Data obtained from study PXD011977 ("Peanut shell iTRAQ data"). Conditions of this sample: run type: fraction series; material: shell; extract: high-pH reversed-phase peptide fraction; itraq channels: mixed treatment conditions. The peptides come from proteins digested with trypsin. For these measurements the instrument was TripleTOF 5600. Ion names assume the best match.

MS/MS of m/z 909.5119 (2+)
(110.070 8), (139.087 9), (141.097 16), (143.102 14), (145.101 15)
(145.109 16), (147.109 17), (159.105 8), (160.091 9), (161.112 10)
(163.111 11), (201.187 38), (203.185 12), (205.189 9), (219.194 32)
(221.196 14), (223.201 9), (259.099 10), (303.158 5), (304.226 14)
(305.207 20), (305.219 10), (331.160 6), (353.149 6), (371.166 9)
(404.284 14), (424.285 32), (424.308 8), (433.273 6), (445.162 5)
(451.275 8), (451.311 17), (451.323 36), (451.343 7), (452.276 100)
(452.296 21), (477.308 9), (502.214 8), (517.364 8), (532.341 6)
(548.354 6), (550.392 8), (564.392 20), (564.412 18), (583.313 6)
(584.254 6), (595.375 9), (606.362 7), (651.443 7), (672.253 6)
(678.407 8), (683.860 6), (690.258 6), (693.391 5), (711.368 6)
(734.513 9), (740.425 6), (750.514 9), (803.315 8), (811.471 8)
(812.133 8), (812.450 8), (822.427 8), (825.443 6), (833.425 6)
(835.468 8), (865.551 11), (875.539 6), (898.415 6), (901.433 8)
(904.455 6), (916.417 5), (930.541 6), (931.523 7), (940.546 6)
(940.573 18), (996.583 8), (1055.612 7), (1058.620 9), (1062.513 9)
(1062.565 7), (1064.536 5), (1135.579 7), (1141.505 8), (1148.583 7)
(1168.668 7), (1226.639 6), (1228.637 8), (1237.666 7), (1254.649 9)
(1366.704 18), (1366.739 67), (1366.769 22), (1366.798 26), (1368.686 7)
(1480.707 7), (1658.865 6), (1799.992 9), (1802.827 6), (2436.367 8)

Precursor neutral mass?
1817.009 Da, i.e. (m/z − 1.00728) × 2.

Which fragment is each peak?
451.323 (y1 +K(+304.21)), 564.412 (y2 +I), 734.513 (y4 +GI), 865.551 (y5 +M), 433.273 (y5^2+), 996.583 (y6 +M), 1366.739 (y10), 683.860 (y10^2+), 452.276 (b1 +(+304.21)-F), 606.362 (b3 +PG), 693.391 (b4 +S), 822.427 (b5 +E), 424.285 (a1)

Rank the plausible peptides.
1. (+304.21)-FPGSEMMGIIK(+304.21) - almost certain, 99%

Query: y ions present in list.
y1, y2, y4, y5, y6 and y10.

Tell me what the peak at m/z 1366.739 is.
It is y10 at m/z 1366.739: the last 10 residues (PGSEMMGIIK), charge 1+.

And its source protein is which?
Metalloenzyme domain-containing protein (Ahy_A04g017392, A0A445DAV0), residues 502 to 512.